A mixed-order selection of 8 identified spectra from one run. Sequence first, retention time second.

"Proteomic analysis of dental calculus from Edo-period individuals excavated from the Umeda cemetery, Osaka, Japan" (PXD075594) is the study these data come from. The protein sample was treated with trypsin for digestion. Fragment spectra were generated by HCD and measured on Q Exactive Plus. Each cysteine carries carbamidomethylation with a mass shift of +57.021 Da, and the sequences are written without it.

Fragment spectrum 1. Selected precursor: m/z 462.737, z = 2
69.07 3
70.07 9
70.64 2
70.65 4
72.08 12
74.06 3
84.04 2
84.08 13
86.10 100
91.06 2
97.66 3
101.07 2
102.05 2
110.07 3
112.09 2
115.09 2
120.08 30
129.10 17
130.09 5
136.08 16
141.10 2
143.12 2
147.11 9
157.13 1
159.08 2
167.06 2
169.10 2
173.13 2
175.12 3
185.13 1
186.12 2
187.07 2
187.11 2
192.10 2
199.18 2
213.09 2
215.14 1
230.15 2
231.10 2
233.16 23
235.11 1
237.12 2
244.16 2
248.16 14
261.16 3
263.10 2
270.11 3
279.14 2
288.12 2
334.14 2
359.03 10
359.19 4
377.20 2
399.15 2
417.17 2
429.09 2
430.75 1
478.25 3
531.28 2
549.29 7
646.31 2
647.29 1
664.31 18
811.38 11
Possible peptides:
  IFDATETK: 99%
Annotation:
69.07 3 ?
70.07 9 ?
70.64 2 ?
70.65 4 ?
72.08 12 ?
74.06 3 immonium T
84.04 2 immonium E-H2O
84.08 13 immonium K-NH3
86.10 100 immonium L/I
91.06 2 ?
97.66 3 ?
101.07 2 ?
102.05 2 immonium E
110.07 3 ?
112.09 2 ?
115.09 2 ?
120.08 30 immonium F
129.10 17 y(1)-H2O
130.09 5 y(1)-NH3
136.08 16 ?
141.10 2 ?
143.12 2 ?
147.11 9 y(1)
157.13 1 ?
159.08 2 int DA-CO
167.06 2 ?
169.10 2 ?
173.13 2 ?
175.12 3 ?
185.13 1 ?
186.12 2 ?
187.07 2 int DA
187.11 2 ?
192.10 2 ?
199.18 2 ?
213.09 2 int TE-H2O
215.14 1 ?
230.15 2 y(2)-H2O
231.10 2 int TE
233.16 23 a(2)
235.11 1 int FD-CO
237.12 2 ?
244.16 2 ?
248.16 14 y(2)
261.16 3 b(2)
263.10 2 int FD
270.11 3 int DAT-H2O
279.14 2 ?
288.12 2 int DAT
334.14 2 int FDA
359.03 10 ?
359.19 4 y(3)-H2O
377.20 2 y(3)
399.15 2 ?
417.17 2 ?
429.09 2 ?
430.75 1 ?
478.25 3 y(4)
531.28 2 y(5)-H2O
549.29 7 y(5)
646.31 2 y(6)-H2O
647.29 1 ?
664.31 18 y(6)
811.38 11 y(7)
RT: 34.0 min

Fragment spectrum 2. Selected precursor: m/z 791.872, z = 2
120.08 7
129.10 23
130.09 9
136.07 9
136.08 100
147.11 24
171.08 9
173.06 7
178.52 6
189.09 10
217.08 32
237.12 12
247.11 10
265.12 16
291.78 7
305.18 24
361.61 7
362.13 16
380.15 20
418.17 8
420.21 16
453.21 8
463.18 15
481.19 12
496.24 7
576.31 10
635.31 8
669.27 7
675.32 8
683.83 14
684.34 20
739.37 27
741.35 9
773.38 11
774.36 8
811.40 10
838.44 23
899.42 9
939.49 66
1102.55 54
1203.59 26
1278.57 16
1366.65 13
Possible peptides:
  TDYTYTVYRDGTK: 99%
Annotation:
120.08 7 ?
129.10 23 y(1)-H2O
130.09 9 y(1)-NH3
136.07 9 ?
136.08 100 immonium Y
147.11 24 y(1)
171.08 9 ?
173.06 7 int DG
178.52 6 ?
189.09 10 a(2)
217.08 32 b(2)
237.12 12 int YT-CO
247.11 10 int YT-H2O
265.12 16 int YT
291.78 7 ?
305.18 24 y(3)
361.61 7 ?
362.13 16 b(3)-H2O
380.15 20 b(3)
418.17 8 ?
420.21 16 y(4)
453.21 8 ?
463.18 15 b(4)-H2O
481.19 12 b(4)
496.24 7 ?
576.31 10 y(5)
635.31 8 ?
669.27 7 ?
675.32 8 y(11)-NH3²⁺
683.83 14 y(11)²⁺
684.34 20 y(11)²⁺ isotope
739.37 27 y(6)
741.35 9 y(12)²⁺
773.38 11 ?
774.36 8 ?
811.40 10 ?
838.44 23 y(7)
899.42 9 ?
939.49 66 y(8)
1102.55 54 y(9)
1203.59 26 y(10)
1278.57 16 b(10)
1366.65 13 y(11)
RT: 46.0 min

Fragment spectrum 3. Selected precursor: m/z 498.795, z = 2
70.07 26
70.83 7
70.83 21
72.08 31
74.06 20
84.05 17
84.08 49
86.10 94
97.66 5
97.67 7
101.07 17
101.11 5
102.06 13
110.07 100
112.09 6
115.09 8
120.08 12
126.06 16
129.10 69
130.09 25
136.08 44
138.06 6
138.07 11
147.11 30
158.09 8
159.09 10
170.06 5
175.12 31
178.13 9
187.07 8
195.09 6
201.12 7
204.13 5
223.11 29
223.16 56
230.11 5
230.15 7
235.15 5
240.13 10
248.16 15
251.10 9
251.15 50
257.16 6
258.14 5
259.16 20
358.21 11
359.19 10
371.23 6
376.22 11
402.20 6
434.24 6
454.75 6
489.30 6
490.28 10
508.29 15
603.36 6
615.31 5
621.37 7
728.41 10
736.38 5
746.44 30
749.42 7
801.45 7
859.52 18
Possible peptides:
  HLGTVIQTK: 99%
Annotation:
70.07 26 ?
70.83 7 ?
70.83 21 ?
72.08 31 immonium V
74.06 20 immonium T
84.05 17 immonium Q-NH3
84.08 49 immonium K-NH3
86.10 94 immonium L/I
97.66 5 ?
97.67 7 ?
101.07 17 immonium Q
101.11 5 immonium K
102.06 13 ?
110.07 100 immonium H
112.09 6 ?
115.09 8 ?
120.08 12 ?
126.06 16 ?
129.10 69 y(1)-H2O
130.09 25 y(1)-NH3
136.08 44 ?
138.06 6 ?
138.07 11 ?
147.11 30 y(1)
158.09 8 ?
159.09 10 ?
170.06 5 ?
175.12 31 ?
178.13 9 ?
187.07 8 ?
195.09 6 ?
201.12 7 int TV
204.13 5 ?
223.11 29 ?
223.16 56 a(2)
230.11 5 int QT
230.15 7 y(2)-H2O
235.15 5 ?
240.13 10 int GTV-H2O
248.16 15 y(2)
251.10 9 ?
251.15 50 b(2)
257.16 6 ?
258.14 5 int GTV
259.16 20 ?
358.21 11 y(3)-H2O
359.19 10 y(3)-NH3
371.23 6 ?
376.22 11 y(3)
402.20 6 ?
434.24 6 ?
454.75 6 ?
489.30 6 y(4)
490.28 10 parent-NH3²⁺
508.29 15 b(5)
603.36 6 b(6)-H2O
615.31 5 ?
621.37 7 b(6)
728.41 10 ?
736.38 5 ?
746.44 30 y(7)
749.42 7 ?
801.45 7 ?
859.52 18 y(8)
RT: 30.9 min

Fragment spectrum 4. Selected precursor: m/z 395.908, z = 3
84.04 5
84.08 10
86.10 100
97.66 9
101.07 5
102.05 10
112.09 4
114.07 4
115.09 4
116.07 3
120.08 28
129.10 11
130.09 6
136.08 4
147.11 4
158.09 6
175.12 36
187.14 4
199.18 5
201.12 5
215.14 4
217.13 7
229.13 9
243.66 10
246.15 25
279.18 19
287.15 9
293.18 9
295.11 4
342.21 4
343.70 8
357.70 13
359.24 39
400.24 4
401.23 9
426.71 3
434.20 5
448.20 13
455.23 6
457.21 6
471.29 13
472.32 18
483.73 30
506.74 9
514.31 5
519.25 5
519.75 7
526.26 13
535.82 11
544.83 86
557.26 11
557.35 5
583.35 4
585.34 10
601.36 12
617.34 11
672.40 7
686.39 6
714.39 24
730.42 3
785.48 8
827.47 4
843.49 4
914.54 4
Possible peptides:
  PFRLAELLAR: 99%
Annotation:
84.04 5 immonium E-H2O
84.08 10 ?
86.10 100 immonium L/I
97.66 9 ?
101.07 5 ?
102.05 10 immonium E
112.09 4 immonium R-NH3
114.07 4 ?
115.09 4 ?
116.07 3 ?
120.08 28 immonium F
129.10 11 ?
130.09 6 ?
136.08 4 ?
147.11 4 ?
158.09 6 y(1)-NH3
175.12 36 y(1)
187.14 4 ?
199.18 5 ?
201.12 5 b(3)²⁺
215.14 4 ?
217.13 7 a(2)
229.13 9 y(2)-NH3
243.66 10 ?
246.15 25 y(2)
279.18 19 ?
287.15 9 ?
293.18 9 b(5)²⁺
295.11 4 ?
342.21 4 y(3)-NH3
343.70 8 ?
357.70 13 b(6)²⁺
359.24 39 y(3)
400.24 4 ?
401.23 9 b(3)
426.71 3 ?
434.20 5 ?
448.20 13 ?
455.23 6 ?
457.21 6 ?
471.29 13 y(8)²⁺
472.32 18 y(4)
483.73 30 ?
506.74 9 ?
514.31 5 b(4)
519.25 5 ?
519.75 7 ?
526.26 13 ?
535.82 11 y(9)-H2O²⁺
544.83 86 y(9)²⁺
557.26 11 ?
557.35 5 ?
583.35 4 y(5)-H2O
585.34 10 b(5)
601.36 12 y(5)
617.34 11 ?
672.40 7 y(6)
686.39 6 a(6)
714.39 24 b(6)
730.42 3 ?
785.48 8 y(7)
827.47 4 b(7)
843.49 4 ?
914.54 4 ?
RT: 100.2 min

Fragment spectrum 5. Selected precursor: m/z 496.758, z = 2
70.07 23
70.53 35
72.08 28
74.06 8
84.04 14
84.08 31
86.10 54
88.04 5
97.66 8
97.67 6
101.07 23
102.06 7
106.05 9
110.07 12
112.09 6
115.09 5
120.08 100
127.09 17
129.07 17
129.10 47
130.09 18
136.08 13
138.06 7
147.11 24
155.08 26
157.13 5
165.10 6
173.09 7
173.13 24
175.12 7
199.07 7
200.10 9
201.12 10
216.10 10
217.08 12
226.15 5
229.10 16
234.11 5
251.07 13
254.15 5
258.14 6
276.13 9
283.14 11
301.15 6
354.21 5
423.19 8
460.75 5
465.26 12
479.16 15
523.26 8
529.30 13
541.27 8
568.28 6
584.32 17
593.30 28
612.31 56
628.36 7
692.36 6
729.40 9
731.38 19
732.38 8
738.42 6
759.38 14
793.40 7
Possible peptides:
  AGATVGIM(ox)EK: 99%
Annotation:
70.07 23 ?
70.53 35 ?
72.08 28 immonium V
74.06 8 immonium T
84.04 14 immonium E-H2O
84.08 31 immonium K-NH3
86.10 54 immonium L/I
88.04 5 ?
97.66 8 ?
97.67 6 ?
101.07 23 a(2)
102.06 7 immonium E
106.05 9 ?
110.07 12 ?
112.09 6 ?
115.09 5 ?
120.08 100 ?
127.09 17 ?
129.07 17 b(2)
129.10 47 y(1)-H2O
130.09 18 y(1)-NH3
136.08 13 ?
138.06 7 ?
147.11 24 y(1)
155.08 26 ?
157.13 5 ?
165.10 6 ?
173.09 7 ?
173.13 24 ?
175.12 7 ?
199.07 7 ?
200.10 9 b(3)
201.12 10 ?
216.10 10 ?
217.08 12 ?
226.15 5 ?
229.10 16 ?
234.11 5 ?
251.07 13 ?
254.15 5 ?
258.14 6 y(2)-H2O
276.13 9 ?
283.14 11 b(4)-H2O
301.15 6 b(4)
354.21 5 ?
423.19 8 y(3)
460.75 5 ?
465.26 12 ?
479.16 15 ?
523.26 8 ?
529.30 13 y(5)-CH4SO
541.27 8 ?
568.28 6 ?
584.32 17 ?
593.30 28 y(5)
612.31 56 ?
628.36 7 ?
692.36 6 y(6)
729.40 9 ?
731.38 19 ?
732.38 8 ?
738.42 6 ?
759.38 14 ?
793.40 7 y(7)
RT: 28.9 min

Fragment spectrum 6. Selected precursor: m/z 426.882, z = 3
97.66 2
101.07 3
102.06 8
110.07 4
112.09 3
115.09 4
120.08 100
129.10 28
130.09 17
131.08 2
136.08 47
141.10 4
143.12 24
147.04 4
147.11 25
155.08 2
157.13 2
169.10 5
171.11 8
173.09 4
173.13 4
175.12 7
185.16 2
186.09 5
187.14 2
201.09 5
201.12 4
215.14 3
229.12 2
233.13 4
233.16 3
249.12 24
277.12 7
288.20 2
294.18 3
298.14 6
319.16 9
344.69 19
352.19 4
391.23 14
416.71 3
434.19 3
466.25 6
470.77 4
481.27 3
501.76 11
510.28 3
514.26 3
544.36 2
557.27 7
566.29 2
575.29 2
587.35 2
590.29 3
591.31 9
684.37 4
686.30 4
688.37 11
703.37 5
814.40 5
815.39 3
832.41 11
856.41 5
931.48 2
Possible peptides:
  FEAVELRDGDK: 99%
Annotation:
97.66 2 ?
101.07 3 ?
102.06 8 immonium E
110.07 4 ?
112.09 3 immonium R-NH3
115.09 4 ?
120.08 100 immonium F
129.10 28 y(1)-H2O
130.09 17 y(1)-NH3
131.08 2 ?
136.08 47 ?
141.10 4 ?
143.12 24 int AV-CO
147.04 4 ?
147.11 25 y(1)
155.08 2 ?
157.13 2 ?
169.10 5 ?
171.11 8 int AV
173.09 4 int EA-CO
173.13 4 ?
175.12 7 ?
185.16 2 ?
186.09 5 ?
187.14 2 ?
201.09 5 int EA
201.12 4 int VE-CO
215.14 3 ?
229.12 2 int VE
233.13 4 ?
233.16 3 ?
249.12 24 a(2)
277.12 7 b(2)
288.20 2 ?
294.18 3 ?
298.14 6 ?
319.16 9 y(3)
344.69 19 ?
352.19 4 y(6)²⁺
391.23 14 ?
416.71 3 y(7)²⁺
434.19 3 y(4)
466.25 6 y(8)²⁺
470.77 4 ?
481.27 3 ?
501.76 11 y(9)²⁺
510.28 3 ?
514.26 3 int ELRD
544.36 2 ?
557.27 7 y(10)-H2O²⁺
566.29 2 y(10)²⁺
575.29 2 ?
587.35 2 ?
590.29 3 y(5)
591.31 9 ?
684.37 4 ?
686.30 4 ?
688.37 11 ?
703.37 5 y(6)
814.40 5 y(7)-H2O
815.39 3 y(7)-NH3
832.41 11 y(7)
856.41 5 ?
931.48 2 y(8)
RT: 47.9 min

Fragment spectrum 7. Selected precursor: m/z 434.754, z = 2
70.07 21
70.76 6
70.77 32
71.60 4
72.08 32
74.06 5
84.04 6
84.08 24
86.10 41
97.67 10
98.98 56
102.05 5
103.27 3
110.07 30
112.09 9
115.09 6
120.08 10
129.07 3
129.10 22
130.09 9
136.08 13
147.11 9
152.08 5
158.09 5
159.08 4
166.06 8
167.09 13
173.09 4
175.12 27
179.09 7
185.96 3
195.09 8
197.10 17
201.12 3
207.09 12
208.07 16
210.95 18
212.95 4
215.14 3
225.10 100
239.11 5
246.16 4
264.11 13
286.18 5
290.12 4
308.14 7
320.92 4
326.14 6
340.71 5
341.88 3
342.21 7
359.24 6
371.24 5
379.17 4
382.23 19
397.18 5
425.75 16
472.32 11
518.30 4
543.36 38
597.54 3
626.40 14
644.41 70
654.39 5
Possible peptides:
  SHTAILAR: 99%
Annotation:
70.07 21 ?
70.76 6 ?
70.77 32 ?
71.60 4 ?
72.08 32 ?
74.06 5 immonium T
84.04 6 ?
84.08 24 ?
86.10 41 immonium L/I
97.67 10 ?
98.98 56 ?
102.05 5 ?
103.27 3 ?
110.07 30 immonium H
112.09 9 immonium R-NH3
115.09 6 ?
120.08 10 ?
129.07 3 ?
129.10 22 ?
130.09 9 ?
136.08 13 ?
147.11 9 ?
152.08 5 ?
158.09 5 y(1)-NH3
159.08 4 ?
166.06 8 ?
167.09 13 ?
173.09 4 int TA
175.12 27 y(1)
179.09 7 ?
185.96 3 ?
195.09 8 ?
197.10 17 a(2)
201.12 3 ?
207.09 12 b(2)-H2O
208.07 16 ?
210.95 18 ?
212.95 4 ?
215.14 3 ?
225.10 100 b(2)
239.11 5 int HT
246.16 4 y(2)
264.11 13 ?
286.18 5 int TAI
290.12 4 ?
308.14 7 b(3)-H2O
320.92 4 ?
326.14 6 b(3)
340.71 5 ?
341.88 3 ?
342.21 7 y(3)-NH3
359.24 6 y(3)
371.24 5 ?
379.17 4 b(4)-H2O
382.23 19 y(7)-H2O²⁺
397.18 5 b(4)
425.75 16 parent-H2O²⁺
472.32 11 y(4)
518.30 4 ?
543.36 38 y(5)
597.54 3 ?
626.40 14 y(6)-H2O
644.41 70 y(6)
654.39 5 ?
RT: 21.8 min

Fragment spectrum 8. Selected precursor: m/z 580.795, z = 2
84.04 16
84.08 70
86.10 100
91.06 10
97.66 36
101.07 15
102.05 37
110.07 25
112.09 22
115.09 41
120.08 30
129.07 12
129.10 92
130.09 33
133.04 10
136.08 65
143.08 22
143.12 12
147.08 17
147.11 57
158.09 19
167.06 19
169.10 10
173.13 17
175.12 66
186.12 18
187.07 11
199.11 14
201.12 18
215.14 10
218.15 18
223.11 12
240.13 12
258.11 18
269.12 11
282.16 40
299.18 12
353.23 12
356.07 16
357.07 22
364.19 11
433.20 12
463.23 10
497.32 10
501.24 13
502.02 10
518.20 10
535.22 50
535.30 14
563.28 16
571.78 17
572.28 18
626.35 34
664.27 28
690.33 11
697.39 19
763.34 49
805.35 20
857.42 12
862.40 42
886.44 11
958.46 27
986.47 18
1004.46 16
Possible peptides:
  AARVVEACER: 99%
Annotation:
84.04 16 immonium E-H2O
84.08 70 ?
86.10 100 ?
91.06 10 ?
97.66 36 ?
101.07 15 ?
102.05 37 immonium E
110.07 25 ?
112.09 22 immonium R-NH3
115.09 41 a(2)
120.08 30 ?
129.07 12 ?
129.10 92 ?
130.09 33 ?
133.04 10 immonium C(cam)
136.08 65 ?
143.08 22 b(2)
143.12 12 ?
147.08 17 ?
147.11 57 ?
158.09 19 y(1)-NH3
167.06 19 ?
169.10 10 ?
173.13 17 ?
175.12 66 y(1)
186.12 18 ?
187.07 11 ?
199.11 14 ?
201.12 18 ?
215.14 10 ?
218.15 18 ?
223.11 12 ?
240.13 12 ?
258.11 18 ?
269.12 11 ?
282.16 40 b(3)-NH3
299.18 12 b(3)
353.23 12 ?
356.07 16 ?
357.07 22 ?
364.19 11 ?
433.20 12 ?
463.23 10 ?
497.32 10 b(5)
501.24 13 y(8)-NH3²⁺
502.02 10 ?
518.20 10 y(4)-NH3
535.22 50 y(4)
535.30 14 ?
563.28 16 ?
571.78 17 parent-H2O²⁺
572.28 18 parent-NH3²⁺
626.35 34 b(6)
664.27 28 y(5)
690.33 11 ?
697.39 19 b(7)
763.34 49 y(6)
805.35 20 ?
857.42 12 b(8)
862.40 42 y(7)
886.44 11 ?
958.46 27 ?
986.47 18 b(9)
1004.46 16 ?
RT: 36.6 min